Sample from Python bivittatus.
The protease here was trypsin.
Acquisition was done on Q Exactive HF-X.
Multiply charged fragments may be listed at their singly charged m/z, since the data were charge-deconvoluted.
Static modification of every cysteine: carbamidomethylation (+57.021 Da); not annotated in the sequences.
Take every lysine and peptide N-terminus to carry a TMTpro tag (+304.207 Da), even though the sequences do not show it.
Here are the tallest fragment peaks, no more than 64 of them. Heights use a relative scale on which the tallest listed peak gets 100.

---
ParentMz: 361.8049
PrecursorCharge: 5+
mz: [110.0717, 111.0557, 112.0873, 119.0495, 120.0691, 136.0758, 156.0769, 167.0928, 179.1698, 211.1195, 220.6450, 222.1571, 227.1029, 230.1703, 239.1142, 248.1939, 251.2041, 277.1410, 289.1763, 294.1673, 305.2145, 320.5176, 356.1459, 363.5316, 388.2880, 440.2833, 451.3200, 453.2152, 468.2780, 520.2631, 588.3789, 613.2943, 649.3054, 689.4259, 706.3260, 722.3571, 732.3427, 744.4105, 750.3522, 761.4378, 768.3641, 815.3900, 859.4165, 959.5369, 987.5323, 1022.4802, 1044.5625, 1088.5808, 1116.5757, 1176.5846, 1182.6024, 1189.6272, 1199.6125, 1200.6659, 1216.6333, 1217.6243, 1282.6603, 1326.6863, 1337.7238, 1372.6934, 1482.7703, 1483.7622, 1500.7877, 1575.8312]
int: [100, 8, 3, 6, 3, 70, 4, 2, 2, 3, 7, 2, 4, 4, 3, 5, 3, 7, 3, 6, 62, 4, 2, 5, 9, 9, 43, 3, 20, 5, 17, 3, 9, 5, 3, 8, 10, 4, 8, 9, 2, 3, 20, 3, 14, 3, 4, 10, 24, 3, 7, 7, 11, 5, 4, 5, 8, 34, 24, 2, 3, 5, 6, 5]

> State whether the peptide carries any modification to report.
Modifications to report: none.

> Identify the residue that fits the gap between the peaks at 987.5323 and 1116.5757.
A difference of 129.0434 is observed; it matches glutamate (E), residue mass 129.0426.

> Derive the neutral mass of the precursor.
(m/z − 1.00728) × 5 = 1803.988 Da.

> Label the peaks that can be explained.
immonium H at 110.0717, immonium R-NH3 at 112.0873, immonium Y at 136.0758, int. TH-CO at 211.1195, int. PE at 227.1029, int. TH at 239.1142, b2-H2O^2 at 294.1673, intact tag at 305.2145, int. PEE at 356.1459, a1 at 440.2833, y1 at 451.3200, b1 at 468.2780, int. HRPE at 520.2631, y2 at 588.3789, y3 at 689.4259, b3-NH3 at 744.4105, b3 at 761.4378, a5 at 959.5369, b5 at 987.5323, y6 at 1044.5625, a6 at 1088.5808, b6 at 1116.5757, a7 at 1189.6272, b7-H2O at 1199.6125, y7 at 1200.6659, b7 at 1217.6243, y8 at 1337.7238

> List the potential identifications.
YHRPEETHK, 99%